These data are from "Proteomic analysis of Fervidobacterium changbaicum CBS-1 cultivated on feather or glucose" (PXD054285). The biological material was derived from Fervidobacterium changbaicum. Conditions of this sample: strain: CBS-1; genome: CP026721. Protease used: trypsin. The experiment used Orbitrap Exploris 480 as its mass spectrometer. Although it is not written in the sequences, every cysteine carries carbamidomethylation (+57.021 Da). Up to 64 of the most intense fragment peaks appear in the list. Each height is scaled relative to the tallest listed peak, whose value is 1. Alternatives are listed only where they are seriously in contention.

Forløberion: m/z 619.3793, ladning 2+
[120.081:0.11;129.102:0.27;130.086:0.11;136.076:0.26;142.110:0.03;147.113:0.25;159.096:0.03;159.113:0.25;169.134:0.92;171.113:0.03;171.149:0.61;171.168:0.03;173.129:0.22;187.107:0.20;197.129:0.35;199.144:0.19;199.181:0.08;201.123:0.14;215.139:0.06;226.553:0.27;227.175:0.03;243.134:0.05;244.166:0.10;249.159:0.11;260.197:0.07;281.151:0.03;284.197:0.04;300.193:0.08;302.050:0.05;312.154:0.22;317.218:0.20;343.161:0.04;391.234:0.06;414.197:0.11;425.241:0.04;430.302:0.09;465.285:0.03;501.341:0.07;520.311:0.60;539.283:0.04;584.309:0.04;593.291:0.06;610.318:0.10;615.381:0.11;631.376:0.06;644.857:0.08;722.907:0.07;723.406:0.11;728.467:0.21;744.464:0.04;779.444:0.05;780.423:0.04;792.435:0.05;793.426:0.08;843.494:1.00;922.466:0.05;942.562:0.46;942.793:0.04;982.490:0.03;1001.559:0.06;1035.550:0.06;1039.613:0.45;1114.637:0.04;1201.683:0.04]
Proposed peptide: VVPVDLNAIGLK, 0.99
Modified residues: none | Elemental formula: C57H100N14O16 | Matched intensity: 68% | Backbone bonds with an ion: 10 of 11 | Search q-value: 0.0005 | From protein: ABC transporter substrate-binding protein (CBS1_05560, A0ABX5QRY7) | Precursor neutral mass: 1236.744 Da | Stretches of unproven order: none
Ion assignments:
y1-H2O 129.102
y1-NH3 130.086
y1 147.113
VP-CO internal 169.134
IG internal 171.113
a2 171.149
VP internal 197.129
b2 199.144
y2 260.197
IGL internal 284.197
y3-NH3 300.193
PVD internal 312.154
y3 317.218
DLN internal 343.161
DLNA internal 414.197
PVDL internal 425.241
y4 430.302
y5 501.341
y10²⁺ 520.311
PVDLN internal 539.283
PVDLNA internal 610.318
y6 615.381
y7 728.467
y8 843.494
y9 942.562
y10 1039.613